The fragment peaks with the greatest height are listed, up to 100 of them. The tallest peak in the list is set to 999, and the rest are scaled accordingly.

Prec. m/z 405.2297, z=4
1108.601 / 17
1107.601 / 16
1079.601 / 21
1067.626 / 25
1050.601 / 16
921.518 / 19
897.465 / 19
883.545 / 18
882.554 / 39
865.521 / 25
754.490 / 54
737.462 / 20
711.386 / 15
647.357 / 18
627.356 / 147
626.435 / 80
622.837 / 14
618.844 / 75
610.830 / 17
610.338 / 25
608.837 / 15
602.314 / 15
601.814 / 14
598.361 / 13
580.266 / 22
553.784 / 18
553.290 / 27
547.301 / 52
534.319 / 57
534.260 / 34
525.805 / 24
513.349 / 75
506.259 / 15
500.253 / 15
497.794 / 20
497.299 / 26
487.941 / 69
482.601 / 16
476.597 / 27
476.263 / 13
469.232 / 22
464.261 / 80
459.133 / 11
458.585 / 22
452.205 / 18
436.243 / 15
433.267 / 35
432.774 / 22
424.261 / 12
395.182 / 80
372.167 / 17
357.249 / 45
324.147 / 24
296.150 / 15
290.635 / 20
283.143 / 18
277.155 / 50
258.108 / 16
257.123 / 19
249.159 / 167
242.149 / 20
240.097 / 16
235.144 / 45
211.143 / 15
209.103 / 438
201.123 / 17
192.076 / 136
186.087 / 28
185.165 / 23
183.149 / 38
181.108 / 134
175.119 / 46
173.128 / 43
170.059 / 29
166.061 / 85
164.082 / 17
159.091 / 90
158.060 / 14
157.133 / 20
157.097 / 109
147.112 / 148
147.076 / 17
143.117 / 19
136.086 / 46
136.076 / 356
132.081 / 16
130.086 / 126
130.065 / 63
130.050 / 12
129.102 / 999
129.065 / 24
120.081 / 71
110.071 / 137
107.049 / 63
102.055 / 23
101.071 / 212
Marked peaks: {"147.112": "y1 +K", "357.249": "y3 +PI", "513.349": "y4 +R", "626.435": "y5 +I", "754.490": "y6 +Q", "882.554": "y7 +Q", "1067.626": "y9 +GQ", "534.319": "y9^2", "627.356": "y10^2 +W", "464.261": "y11^3 +H", "487.941": "y12^3 +A", "157.097": "b2 +GV", "130.086": "y1-NH3", "737.462": "y6-NH3", "865.521": "y7-NH3", "433.267": "y7-NH3^2", "497.299": "y8-NH3^2", "1050.601": "y9-NH3", "525.805": "y9-NH3^2", "618.844": "y10-NH3^2", "129.102": "a2", "181.108": "internal AH-CO", "183.149": "internal PI-CO", "186.087": "internal GQ", "209.103": "internal AH", "211.143": "internal PI", "242.149": "internal QI", "257.123": "internal QQ", "296.150": "internal HW-CO", "324.147": "internal HW", "372.167": "internal WGQ", "395.182": "internal AHW", "452.205": "internal AHWG", "101.071": "imm. Q", "110.071": "imm. H", "159.091": "imm. W"}
Likeliest peptide: GVAHWGQQQIRPIK (confidence 99%)
Modifications: none; Explained intensity: 63%; Taxon: Homo sapiens; Order not fixed by the main ion series: G1-V2, G6-Q7, P12-I13

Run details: This sample is of Homo sapiens origin. The proteins were cleaved with trypsin. Fragmentation by HCD.